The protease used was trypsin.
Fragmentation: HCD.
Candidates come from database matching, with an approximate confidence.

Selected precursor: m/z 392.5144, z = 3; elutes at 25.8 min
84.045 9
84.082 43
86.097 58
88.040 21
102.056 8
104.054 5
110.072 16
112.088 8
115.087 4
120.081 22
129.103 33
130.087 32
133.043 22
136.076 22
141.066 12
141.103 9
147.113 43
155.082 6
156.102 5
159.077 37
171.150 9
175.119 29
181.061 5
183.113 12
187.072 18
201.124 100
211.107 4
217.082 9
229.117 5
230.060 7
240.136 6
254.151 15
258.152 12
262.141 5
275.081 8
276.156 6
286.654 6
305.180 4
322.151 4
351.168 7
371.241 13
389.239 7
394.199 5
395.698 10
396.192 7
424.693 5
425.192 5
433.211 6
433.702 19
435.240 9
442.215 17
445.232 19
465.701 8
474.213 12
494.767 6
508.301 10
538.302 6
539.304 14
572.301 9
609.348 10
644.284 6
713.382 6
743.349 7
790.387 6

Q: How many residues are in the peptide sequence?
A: The peptide has 9 residues.

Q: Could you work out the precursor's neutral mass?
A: The expression (m/z − 1.00728) × 3 evaluates to 1174.521 Da.

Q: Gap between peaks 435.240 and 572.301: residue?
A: The difference is 137.061, which corresponds to histidine (H), residue mass 137.059.

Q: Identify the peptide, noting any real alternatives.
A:
#1 DLC[Carbamidomethyl]NTHLM[Oxidation]R, confident

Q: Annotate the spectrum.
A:
m/z 86.10: L/I immonium
m/z 88.04: a1+
m/z 104.05: M immonium
m/z 110.07: H immonium
m/z 112.09: R-NH3 immonium
m/z 133.04: C(cam) immonium
m/z 175.12: y1+
m/z 201.12: a2+
m/z 211.11: b2-H2O+
m/z 229.12: b2+
m/z 286.65: y4++
m/z 322.15: y2+
m/z 371.24: y3-CH4SO+
m/z 394.20: y6++
m/z 435.24: y3+
m/z 442.22: y7-CH4SO++
m/z 465.70: y7-NH3++
m/z 474.21: y7++
m/z 508.30: y4-CH4SO+
m/z 572.30: y4+
m/z 609.35: y5-CH4SO+

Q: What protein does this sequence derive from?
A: DNA-dependent protein kinase catalytic subunit (PRKDC, P78527), residues 1362 to 1370.

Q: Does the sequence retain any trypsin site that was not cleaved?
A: Zero missed sites.

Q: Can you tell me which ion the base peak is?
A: The identity of the m/z 201.124 peak is a2+: the first 2 residues (DL), charge 1+, minus CO.

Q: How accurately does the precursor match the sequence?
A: That is an error of -0.8 ppm, since the calculated m/z is 392.5147.